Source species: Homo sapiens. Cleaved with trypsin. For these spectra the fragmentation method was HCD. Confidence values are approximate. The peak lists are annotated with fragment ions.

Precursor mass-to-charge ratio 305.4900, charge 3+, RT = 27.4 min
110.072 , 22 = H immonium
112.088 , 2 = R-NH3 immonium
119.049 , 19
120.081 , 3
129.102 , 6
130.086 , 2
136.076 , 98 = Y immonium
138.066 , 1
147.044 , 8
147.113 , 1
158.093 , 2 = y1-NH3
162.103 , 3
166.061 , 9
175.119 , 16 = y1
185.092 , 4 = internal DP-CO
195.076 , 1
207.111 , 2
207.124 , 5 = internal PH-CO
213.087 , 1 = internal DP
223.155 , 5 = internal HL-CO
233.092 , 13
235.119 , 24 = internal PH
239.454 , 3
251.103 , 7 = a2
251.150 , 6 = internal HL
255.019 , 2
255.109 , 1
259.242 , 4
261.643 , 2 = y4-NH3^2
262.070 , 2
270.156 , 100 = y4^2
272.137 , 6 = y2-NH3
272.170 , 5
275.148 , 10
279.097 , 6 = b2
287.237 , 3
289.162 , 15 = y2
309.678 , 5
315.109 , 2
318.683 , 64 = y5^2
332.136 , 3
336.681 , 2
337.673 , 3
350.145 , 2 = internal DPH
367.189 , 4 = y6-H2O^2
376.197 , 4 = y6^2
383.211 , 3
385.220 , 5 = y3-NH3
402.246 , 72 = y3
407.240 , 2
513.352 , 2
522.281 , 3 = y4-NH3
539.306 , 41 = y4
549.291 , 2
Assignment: YDPHLNR, 0.99
Modified residues: none
Theoretical neutral mass: 913.4406 Da
Precursor error: +8.2 ppm
Intensity explained: 80%
Protein: Kelch-like protein 26 (KLHL26, Q53HC5)
Position in protein: 386-392
Observed mass: 913.448 Da
Stretches of unproven order: none